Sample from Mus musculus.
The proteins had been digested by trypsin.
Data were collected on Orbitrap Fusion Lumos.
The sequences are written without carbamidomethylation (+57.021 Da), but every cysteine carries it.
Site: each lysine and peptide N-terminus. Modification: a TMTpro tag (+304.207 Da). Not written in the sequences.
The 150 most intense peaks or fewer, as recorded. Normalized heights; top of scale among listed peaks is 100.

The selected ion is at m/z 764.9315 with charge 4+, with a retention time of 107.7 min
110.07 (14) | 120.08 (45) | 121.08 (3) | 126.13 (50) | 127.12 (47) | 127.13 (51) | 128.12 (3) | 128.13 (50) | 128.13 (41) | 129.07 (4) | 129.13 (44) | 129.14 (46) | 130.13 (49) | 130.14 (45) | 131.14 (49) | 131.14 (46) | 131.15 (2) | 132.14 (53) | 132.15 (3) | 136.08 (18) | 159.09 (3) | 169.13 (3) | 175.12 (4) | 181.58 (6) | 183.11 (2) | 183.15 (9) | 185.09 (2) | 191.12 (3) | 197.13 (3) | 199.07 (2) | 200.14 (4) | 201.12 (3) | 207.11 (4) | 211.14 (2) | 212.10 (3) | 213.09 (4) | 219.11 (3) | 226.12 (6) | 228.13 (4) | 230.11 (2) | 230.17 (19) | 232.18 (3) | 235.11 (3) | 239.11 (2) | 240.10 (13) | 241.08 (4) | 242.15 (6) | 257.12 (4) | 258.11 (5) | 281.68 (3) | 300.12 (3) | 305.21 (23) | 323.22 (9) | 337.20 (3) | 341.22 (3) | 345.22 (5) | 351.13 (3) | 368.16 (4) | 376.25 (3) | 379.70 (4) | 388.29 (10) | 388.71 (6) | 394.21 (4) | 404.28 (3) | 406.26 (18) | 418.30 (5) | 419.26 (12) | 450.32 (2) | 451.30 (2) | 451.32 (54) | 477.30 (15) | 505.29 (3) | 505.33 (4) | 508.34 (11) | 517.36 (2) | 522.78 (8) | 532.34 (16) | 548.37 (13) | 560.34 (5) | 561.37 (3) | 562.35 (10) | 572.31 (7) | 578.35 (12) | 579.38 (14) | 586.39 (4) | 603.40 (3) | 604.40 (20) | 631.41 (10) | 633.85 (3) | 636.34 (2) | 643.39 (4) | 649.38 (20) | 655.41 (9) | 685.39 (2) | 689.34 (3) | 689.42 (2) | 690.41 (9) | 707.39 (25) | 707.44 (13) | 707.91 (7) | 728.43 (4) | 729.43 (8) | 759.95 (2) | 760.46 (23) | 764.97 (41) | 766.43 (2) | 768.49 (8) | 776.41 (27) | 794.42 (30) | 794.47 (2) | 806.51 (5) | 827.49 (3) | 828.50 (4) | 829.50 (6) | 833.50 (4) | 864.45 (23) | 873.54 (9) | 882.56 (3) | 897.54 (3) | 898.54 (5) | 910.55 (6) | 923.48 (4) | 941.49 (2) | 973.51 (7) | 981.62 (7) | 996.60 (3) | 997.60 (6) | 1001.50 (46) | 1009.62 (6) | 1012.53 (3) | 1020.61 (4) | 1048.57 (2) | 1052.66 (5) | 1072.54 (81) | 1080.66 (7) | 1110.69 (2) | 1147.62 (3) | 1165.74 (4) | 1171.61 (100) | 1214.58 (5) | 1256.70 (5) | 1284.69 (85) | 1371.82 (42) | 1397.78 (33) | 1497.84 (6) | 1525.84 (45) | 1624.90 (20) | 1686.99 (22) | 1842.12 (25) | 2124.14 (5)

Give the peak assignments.
imm H (110.07), reporter (126.13), reporter (127.12), reporter (127.13), reporter (128.12), reporter (128.13), reporter (128.13), reporter (129.13), reporter (129.14), reporter (130.13), reporter (130.14), reporter (131.14), reporter (131.14), reporter (131.15), reporter (132.14), reporter (132.15), QV-CO internal (200.14), QV internal (228.13), QE-CO internal (230.11), QE-H2O internal (240.10), LQ internal (242.15), QQ internal (257.12), QE internal (258.11), y2-NH3++ (281.68), whole tag (305.21), LQV internal (341.22), b1 (376.25), y1 (451.32), a2 (477.30), b2 (505.29), y2-H2O (561.37), y2-NH3 (562.35), y2 (579.38), b9-H2O++ (633.85), b3 (636.34), y3-H2O (689.42), y3-NH3 (690.41), y3 (707.44), y9-H2O++ (707.91), y4 (806.51), b5 (864.45), a6 (973.51), b6 (1001.50), b7 (1072.54), b8 (1171.61), a9 (1256.70), b9 (1284.69), b10 (1397.78), a11 (1497.84), b11 (1525.84), b12 (1624.90)

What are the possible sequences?
AEMLDHAVLLQVIQEQQVQQK
Estimated probability: 0.99
Probable co-eluting peptide: NLVELFGK, 2+, precursor 764.47. Ions: y2 (508.34), b2 (532.34), b3 (631.41), y3 (655.41), b4 (760.46), y4 (768.49), b5 (873.54), y5 (897.54), y6 (996.60), b6 (1020.61)